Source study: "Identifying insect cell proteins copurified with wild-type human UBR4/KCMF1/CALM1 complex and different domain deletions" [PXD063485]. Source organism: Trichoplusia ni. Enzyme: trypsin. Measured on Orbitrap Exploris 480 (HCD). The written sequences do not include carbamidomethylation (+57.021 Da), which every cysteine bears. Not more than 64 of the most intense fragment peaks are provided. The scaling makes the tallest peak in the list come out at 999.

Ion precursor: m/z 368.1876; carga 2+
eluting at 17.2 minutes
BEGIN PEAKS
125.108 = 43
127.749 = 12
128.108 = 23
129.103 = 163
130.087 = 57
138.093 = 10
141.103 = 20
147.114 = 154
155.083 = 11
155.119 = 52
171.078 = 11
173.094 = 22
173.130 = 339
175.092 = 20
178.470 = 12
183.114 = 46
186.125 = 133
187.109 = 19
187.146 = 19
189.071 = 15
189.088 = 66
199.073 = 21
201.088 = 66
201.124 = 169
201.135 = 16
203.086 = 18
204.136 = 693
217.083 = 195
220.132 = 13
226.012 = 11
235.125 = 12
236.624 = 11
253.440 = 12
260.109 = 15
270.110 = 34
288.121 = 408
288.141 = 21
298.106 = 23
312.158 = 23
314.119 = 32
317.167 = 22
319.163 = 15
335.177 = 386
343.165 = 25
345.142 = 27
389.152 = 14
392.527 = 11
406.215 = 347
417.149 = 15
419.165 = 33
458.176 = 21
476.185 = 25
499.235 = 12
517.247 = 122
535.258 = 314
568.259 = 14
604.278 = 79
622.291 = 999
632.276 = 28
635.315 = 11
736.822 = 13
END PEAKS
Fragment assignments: 147.114 [y1+] | 204.136 [y2+] | 335.177 [y3+] | 406.215 [y4+] | 535.258 [y5+] | 622.291 [y6+] | 201.124 [b2+] | 129.103 [y1-H2O+] | 130.087 [y1-NH3+] | 186.125 [y2-H2O+] | 187.109 [y2-NH3+] | 317.167 [y3-H2O+] | 517.247 [y5-H2O+] | 604.278 [y6-H2O+] | 183.114 [b2-H2O+] | 312.158 [b3-H2O+] | 173.130 [a2+] | 173.094 [internal EA-CO] | 175.092 [internal AM-CO] | 189.071 [internal MG] | 189.088 [internal SE-CO] | 199.073 [internal SE-H2O] | 201.088 [internal EA] | 203.086 [internal AM] | 217.083 [internal SE] | 260.109 [internal AMG] | 270.110 [internal SEA-H2O] | 288.121 [internal SEA] | 389.152 [internal EAMG] | 419.165 [internal SEAM]
Call: LSEAMGK
Conf.: 0.99
Lower-ranked matches: -
Formula: C30H54N8O11S
Cleavages seen: 6 of 6
Source protein: E3 ubiquitin-protein ligase (LOC113498820, A0A7E5W2M6)
Measured neutral mass: 734.361 Da